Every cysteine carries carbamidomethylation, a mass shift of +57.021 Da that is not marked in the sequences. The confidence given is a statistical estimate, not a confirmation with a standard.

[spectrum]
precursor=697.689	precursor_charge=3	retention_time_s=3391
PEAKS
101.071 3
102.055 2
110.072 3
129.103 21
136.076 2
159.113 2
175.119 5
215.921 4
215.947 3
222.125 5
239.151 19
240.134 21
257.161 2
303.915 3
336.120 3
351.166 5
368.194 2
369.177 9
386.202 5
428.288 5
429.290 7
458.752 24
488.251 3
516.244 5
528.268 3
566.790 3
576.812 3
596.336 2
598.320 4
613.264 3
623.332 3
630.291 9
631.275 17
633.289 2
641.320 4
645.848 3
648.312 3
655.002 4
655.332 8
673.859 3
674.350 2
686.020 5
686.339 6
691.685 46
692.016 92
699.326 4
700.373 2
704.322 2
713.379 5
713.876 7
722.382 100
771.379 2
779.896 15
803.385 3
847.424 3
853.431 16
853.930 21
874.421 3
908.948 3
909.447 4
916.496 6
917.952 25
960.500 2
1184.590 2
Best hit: QKEFDPTITDGSLSGPSRR
Estimated probability: 99%
Theoretical neutral mass: 2090.0392 Da
Explained intensity: 80%
Bond coverage: 10 of 18
Protein: Caldesmon 1 (Cald1, E9QA15)
Protein positions: 118-136
Precursor neutral mass: 2090.045 Da
Peak annotations: {"y14^2": 722.382, "precursor-NH3^3": 692.016, "precursor-H2O^3": 691.685, "y17^2": 917.952, "y9^2": 458.752, "y16^2 M+1": 853.930, "b2-NH3": 240.134, "b2-H2O": 239.151, "b5-NH3": 631.275, "y16^2": 853.431, "y15^2": 779.896, "b5-H2O": 630.291, "b3-NH3": 369.177, "y18^3 M+1": 655.332, "y14-NH3^2": 713.876, "y9": 916.496, "b4-NH3": 516.244, "y1": 175.119, "y14-H2O^2": 713.379, "b3": 386.202, "y17-NH3^2": 909.447, "y18^3": 655.002, "y13^2": 673.859, "y17-H2O^2": 908.948, "y11^2": 566.790, "a1": 101.071, "internal PTITD": 528.268, "y12^2": 623.332, "b2": 257.161, "immonium E": 102.055, "b3-H2O": 368.194, "y15-NH3^2": 771.379}

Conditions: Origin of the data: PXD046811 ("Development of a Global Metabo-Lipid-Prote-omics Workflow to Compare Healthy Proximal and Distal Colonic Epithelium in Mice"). Species of origin: Mus musculus. The sample: genotype: wild type; health: healthy. Proteins were digested with trypsin. How were the spectra acquired? On Q Exactive HF-X, using HCD.